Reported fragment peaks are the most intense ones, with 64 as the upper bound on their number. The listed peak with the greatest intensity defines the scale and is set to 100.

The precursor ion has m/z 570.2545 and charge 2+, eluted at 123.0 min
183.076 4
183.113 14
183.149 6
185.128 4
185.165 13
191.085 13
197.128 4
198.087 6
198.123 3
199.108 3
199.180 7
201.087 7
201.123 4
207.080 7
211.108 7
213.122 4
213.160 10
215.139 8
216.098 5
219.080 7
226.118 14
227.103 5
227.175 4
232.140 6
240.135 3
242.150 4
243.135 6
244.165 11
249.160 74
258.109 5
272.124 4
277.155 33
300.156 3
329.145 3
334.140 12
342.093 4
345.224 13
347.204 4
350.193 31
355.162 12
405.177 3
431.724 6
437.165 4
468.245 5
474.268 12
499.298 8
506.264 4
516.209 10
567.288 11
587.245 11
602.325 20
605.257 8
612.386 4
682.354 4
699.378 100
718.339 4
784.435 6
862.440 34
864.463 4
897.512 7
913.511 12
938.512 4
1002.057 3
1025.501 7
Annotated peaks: 207.080 [y2+], 201.087 [b2+], 272.124 [b3+], 605.257 [b6+], 718.339 [b7+], 183.076 [b2-H2O+], 516.209 [b5-H2O+], 587.245 [b6-H2O+]
Match: EAAFDALQSMG
Probability correct: 90%
Modifications: none
Molecular formula: C48H74N12O18S
Matched intensity: 8%
Cleavages seen: 5 of 10
Protein: Dihydrolipoyl dehydrogenase (lpd, Q8KCW2)
Position in protein: 459-469
Protein's organism: Chlorobaculum tepidum
Precursor neutral mass: 1138.494 Da
Order not fixed by the main ion series: E1-A2, F4-A6, Q8-S9, M10-G11

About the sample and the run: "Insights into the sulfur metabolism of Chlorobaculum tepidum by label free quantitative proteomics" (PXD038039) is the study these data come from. This sample is of Chlorobaculum tepidum TLS origin. Sample details: material: whole cell lysate; time: 40 hours post incubation. Protein digestion was performed with trypsin. Tandem mass spectra were obtained by HCD.